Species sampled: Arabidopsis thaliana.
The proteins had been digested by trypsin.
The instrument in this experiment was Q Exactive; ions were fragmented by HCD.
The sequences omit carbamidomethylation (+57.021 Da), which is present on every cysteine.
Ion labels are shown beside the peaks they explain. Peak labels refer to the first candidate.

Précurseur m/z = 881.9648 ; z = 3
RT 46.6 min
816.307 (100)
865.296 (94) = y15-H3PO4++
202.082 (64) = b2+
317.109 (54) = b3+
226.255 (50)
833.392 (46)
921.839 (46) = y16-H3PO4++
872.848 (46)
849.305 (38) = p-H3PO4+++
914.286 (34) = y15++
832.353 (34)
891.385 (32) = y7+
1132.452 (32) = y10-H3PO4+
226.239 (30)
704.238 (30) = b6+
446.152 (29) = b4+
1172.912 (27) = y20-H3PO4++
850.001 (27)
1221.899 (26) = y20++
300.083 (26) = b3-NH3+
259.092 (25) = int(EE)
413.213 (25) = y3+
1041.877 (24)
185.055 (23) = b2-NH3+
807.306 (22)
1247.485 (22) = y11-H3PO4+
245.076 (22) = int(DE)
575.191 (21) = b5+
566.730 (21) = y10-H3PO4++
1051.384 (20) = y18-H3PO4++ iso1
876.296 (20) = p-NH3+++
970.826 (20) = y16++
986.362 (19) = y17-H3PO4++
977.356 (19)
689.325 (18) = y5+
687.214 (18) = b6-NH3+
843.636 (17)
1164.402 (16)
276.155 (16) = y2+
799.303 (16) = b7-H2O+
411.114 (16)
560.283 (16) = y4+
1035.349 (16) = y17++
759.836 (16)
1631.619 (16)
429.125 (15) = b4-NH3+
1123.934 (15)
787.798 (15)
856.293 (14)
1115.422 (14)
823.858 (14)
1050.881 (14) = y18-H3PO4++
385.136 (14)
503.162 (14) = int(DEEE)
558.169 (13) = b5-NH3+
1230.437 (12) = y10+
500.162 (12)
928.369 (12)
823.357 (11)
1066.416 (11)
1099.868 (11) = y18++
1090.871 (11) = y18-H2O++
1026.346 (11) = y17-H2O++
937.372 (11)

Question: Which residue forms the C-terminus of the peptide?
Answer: K (lysine).

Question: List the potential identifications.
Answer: SNDEEEIGS(+79.97)EEDGS(+79.97)DSDEFHEK
Estimated confidence: 0.95

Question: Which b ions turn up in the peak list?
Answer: b2, b3, b4, b5 and b6.